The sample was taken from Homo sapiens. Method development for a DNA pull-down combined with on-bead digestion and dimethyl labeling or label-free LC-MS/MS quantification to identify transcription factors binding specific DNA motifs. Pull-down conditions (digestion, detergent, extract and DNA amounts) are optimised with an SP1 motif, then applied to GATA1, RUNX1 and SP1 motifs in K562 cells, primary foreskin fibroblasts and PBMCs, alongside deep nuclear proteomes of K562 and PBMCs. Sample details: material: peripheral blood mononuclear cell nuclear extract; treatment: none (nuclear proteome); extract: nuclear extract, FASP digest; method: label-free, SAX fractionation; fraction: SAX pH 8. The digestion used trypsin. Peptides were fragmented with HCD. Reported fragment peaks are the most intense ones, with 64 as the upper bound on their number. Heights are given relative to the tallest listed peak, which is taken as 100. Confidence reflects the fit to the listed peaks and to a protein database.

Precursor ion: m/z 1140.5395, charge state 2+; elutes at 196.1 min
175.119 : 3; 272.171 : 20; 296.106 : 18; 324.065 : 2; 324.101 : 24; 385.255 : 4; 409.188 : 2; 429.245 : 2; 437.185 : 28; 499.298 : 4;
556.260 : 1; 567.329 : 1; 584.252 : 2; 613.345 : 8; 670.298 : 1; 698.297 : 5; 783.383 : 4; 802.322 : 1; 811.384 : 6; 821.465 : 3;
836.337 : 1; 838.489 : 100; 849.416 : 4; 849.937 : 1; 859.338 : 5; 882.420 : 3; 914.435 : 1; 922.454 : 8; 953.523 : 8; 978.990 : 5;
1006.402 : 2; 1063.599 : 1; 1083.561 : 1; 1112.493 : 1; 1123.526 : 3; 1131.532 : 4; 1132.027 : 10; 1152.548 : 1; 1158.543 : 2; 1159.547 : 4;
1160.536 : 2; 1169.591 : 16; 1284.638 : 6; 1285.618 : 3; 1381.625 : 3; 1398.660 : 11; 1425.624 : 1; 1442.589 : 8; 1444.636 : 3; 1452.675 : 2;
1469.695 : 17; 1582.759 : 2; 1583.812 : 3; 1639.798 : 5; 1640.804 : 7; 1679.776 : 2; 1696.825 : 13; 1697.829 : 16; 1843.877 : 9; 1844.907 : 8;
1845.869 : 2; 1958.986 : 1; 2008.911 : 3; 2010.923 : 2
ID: C[Carbamidomethyl]YLFGGLANDSEDPKNNIPR
Conf.: 99%
Mods: carbamidomethylation on C1
Chemical formula: C98H150N28O33S
Backbone bonds with an ion: 15 of 19
Precursor neutral mass: 2279.064 Da
Order not fixed by the main ion series: C1-Y2, N9-D10, S11-E12, P14-K15
Fragment annotation: y7 (838.489), b3 (437.185), b2 (324.101), y2 (272.171), a2 (296.106), y13 (1469.695), y16 M+1 (1697.829), y10 (1169.591), y16 (1696.825), y12 (1398.660), parent-NH3(2+) (1132.027), y17 (1843.877), b13 (1442.589), y8 (953.523), y5 (613.345), y17(2+) (922.454), y15 M+1 (1640.804), b7 (811.384), y15 (1639.798), b6 (698.297), y18(2+) (978.990), parent-H2O(2+) (1131.532), y4 (499.298), y14-NH3(2+) (783.383), y3 (385.255), b8 (882.420), b18 (2008.911), y7-NH3 (821.465), y1 (175.119), y12-NH3 (1381.625), b4 (584.252), y13-NH3 (1452.675), a3 (409.188), internal PKNNI (567.329), a4 (556.260), a6 (670.298)